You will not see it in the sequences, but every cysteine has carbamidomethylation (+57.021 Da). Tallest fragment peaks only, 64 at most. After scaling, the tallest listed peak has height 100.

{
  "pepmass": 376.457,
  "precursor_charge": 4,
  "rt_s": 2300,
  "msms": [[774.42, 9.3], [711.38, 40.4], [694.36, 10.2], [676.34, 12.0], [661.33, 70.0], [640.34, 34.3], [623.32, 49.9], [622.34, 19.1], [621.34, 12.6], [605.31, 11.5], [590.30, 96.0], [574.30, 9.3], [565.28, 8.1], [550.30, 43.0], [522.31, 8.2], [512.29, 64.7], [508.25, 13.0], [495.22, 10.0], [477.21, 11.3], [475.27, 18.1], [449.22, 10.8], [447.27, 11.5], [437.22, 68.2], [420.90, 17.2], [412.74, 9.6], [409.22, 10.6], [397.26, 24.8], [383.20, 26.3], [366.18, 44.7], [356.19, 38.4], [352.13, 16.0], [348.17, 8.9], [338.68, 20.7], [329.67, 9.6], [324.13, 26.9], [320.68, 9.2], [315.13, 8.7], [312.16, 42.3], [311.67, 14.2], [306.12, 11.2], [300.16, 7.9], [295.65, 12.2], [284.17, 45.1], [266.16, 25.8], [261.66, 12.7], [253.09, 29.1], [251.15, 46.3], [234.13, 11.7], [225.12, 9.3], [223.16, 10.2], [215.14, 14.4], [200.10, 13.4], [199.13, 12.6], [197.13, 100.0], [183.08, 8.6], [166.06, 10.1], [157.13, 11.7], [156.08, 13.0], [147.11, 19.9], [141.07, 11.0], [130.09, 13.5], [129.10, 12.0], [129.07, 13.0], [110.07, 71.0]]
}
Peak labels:
mz,ion
590.30,b5-H2O
110.07,imm. H
661.33,b6-H2O
437.22,internal LHDA
512.29,y4
623.32,y5-NH3
251.15,internal LH
284.17,y2
366.18,internal LHD
312.16,y5-NH3++
711.38,y6
356.19,y6++
640.34,y5
253.09,internal HD
324.13,internal HDA
383.20,y10+++
266.16,y2-H2O
397.26,y3
147.11,y1
622.34,y5-H2O
475.27,b4-H2O
420.90,y11+++
215.14,a2
311.67,y5-H2O++
130.09,y1-NH3
200.10,internal AQ
199.13,y3++
295.65,b5-H2O++
129.10,y1-H2O
223.16,internal LH-CO
694.36,y6-NH3
412.74,y7++
774.42,b7-H2O
574.30,y10++
225.12,b2-H2O
320.68,y5++
315.13,internal AQD
300.16,internal DAL
What it could be:
#1 Q[Deamidated]LLHDALAQDLHK [confident]
PTMs: deamidation on Q1
Calculated mass: 1501.7889 Da
Organism: Homo sapiens
Neutral mass: 1501.799 Da

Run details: The sample was obtained from Homo sapiens. Proteins were digested with trypsin. Fragmentation: HCD.